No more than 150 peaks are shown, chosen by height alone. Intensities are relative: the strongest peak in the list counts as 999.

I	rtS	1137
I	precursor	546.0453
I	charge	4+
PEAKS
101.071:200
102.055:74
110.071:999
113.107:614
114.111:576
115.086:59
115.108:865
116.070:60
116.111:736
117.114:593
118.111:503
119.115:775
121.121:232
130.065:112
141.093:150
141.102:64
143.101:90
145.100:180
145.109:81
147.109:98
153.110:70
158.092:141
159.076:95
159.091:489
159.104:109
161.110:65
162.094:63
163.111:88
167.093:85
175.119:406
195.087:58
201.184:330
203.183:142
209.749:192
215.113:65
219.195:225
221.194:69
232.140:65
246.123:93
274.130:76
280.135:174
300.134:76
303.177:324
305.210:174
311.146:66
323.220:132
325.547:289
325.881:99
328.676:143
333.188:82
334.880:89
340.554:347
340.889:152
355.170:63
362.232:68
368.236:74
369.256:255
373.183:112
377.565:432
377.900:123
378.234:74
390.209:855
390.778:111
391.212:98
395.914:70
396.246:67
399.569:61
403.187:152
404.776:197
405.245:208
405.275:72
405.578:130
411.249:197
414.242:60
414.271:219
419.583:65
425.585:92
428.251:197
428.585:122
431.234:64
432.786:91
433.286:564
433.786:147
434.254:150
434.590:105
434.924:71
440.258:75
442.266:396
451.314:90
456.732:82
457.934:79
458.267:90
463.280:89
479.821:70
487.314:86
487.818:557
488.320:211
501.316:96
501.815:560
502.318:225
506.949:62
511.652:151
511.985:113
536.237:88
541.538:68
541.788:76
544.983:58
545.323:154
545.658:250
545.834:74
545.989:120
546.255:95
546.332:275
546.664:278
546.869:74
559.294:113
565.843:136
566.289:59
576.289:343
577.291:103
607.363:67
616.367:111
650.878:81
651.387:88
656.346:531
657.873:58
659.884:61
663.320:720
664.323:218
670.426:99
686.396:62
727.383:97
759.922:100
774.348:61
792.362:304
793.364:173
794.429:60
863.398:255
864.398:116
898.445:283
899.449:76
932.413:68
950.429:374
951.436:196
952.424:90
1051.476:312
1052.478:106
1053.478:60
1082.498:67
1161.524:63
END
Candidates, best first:
1) [iTRAQ8plex]-K[iTRAQ8plex]AGHQTSAESWGTGR	99%
Molecular formula: C79[13C]14H149N29[15N]2O29 | Calculated monoisotopic mass: 2180.1548 Da | Explained intensity: 59% | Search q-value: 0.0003 | Observed mass: 2180.152 Da
Assigned peaks:
- 101.071: imm Q
- 102.055: imm E
- 110.071: imm H
- 113.107: reporter
- 114.111: reporter
- 115.108: reporter
- 116.111: reporter
- 117.114: reporter
- 118.111: reporter
- 119.115: reporter
- 121.121: reporter
- 158.092: y1-NH3
- 159.076: internal-SA
- 159.091: imm W
- 167.093: internal-GH-CO
- 175.119: y1
- 195.087: internal-GH
- 215.113: y2-NH3
- 232.140: y2
- 280.135: y5-NH3(2+)
- 305.210: tag ion
- 333.188: y3
- 334.880: b4(3+)
- 369.256: b1(2+)
- 373.183: y4-NH3
- 377.565: b5(3+)
- 377.900: b5(3+)+i
- 378.234: b5(3+)+2i
- 390.209: y4
- 391.212: y4+i
- 404.776: b2(2+)
- 405.275: b2(2+)+i
- 411.249: b6(3+)
- 433.286: b3(2+)
- 433.786: b3(2+)+i
- 440.258: b7(3+)
- 501.815: b4(2+)
- 502.318: b4(2+)+i
- 506.949: b9(3+)
- 541.538: precursor-H2O(4+)
- 541.788: precursor-NH3(4+)
- 565.843: b5(2+)
- 576.289: y5
- 577.291: y5+i
- 607.363: b6-H2O(2+)
- 616.367: b6(2+)
- 650.878: b7-H2O(2+)
- 659.884: b7(2+)
- 663.320: y6
- 664.323: y6+i
- 686.396: b8-H2O(2+)
- 759.922: b9(2+)
- 774.348: y7-H2O
- 792.362: y7
- 793.364: y7+i
- 794.429: b10-H2O(2+)
- 863.398: y8
- 864.398: y8+i
- 932.413: y9-H2O
- 950.429: y9
- 951.436: y9+i
- 1051.476: y10
- 1052.478: y10+i
- 1053.478: y10+2i
- 1161.524: y11-H2O

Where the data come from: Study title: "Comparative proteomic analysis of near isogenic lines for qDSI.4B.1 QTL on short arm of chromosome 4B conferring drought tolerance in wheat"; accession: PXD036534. The sample derives from Triticum aestivum. Proteolytic enzyme: trypsin. Which instrument? Q Exactive HF.